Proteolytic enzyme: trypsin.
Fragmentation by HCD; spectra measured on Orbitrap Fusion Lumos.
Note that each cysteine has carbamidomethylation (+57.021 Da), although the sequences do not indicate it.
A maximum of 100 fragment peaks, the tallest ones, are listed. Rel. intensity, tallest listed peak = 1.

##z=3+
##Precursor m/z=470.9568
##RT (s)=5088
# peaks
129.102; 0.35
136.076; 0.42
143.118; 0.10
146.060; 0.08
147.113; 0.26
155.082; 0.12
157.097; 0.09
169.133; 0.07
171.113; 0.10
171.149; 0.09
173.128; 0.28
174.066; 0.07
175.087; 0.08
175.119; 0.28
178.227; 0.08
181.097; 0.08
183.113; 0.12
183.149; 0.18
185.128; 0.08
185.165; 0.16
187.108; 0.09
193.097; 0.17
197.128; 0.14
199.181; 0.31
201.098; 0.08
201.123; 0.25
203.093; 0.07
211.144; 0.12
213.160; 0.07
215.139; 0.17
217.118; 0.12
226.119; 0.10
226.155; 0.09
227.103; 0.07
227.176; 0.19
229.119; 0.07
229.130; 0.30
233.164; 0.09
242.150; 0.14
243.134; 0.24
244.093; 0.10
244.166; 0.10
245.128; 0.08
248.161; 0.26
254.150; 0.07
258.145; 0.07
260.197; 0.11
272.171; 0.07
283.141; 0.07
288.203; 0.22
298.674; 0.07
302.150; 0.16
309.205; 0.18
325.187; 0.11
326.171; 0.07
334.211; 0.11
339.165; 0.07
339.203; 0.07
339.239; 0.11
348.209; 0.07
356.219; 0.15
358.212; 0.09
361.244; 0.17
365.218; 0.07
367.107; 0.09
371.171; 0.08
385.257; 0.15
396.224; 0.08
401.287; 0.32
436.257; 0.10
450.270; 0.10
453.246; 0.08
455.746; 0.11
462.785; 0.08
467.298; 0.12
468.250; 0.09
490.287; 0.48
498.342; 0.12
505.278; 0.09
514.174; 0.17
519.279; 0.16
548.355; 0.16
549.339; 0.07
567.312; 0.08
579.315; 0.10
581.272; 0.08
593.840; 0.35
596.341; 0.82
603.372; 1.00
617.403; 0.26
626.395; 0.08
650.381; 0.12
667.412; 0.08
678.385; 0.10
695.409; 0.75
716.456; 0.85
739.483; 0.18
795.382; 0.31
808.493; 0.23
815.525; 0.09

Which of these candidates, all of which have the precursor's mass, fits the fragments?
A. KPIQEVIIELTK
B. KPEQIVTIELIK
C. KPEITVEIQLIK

It's A: KPIQEVIIELTK. Per candidate, the matched b and y ions number 15 for A, 9 for B and 3 for C.

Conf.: 0.99
Fragment matches: 603.372 is y5 | 716.456 is y6 | 596.341 is b5 | 695.409 is b6 | 490.287 is y4 | 129.102 is y1-H2O | 147.113 is y1 | 248.161 is y2 | 808.493 is b7 | 361.244 is y3 | 356.219 is internal IIE | 467.298 is b4 | 339.239 is b3 | 450.270 is b4-NH3 | 678.385 is b6-NH3 | 579.315 is b5-NH3 | 226.155 is b2 | 815.525 is y7 | 358.212 is y9^3 | 667.412 is a6 | 567.312 is internal PIQEV | 339.203 is b6-H2O^2 | 348.209 is b6^2 | 298.674 is b5^2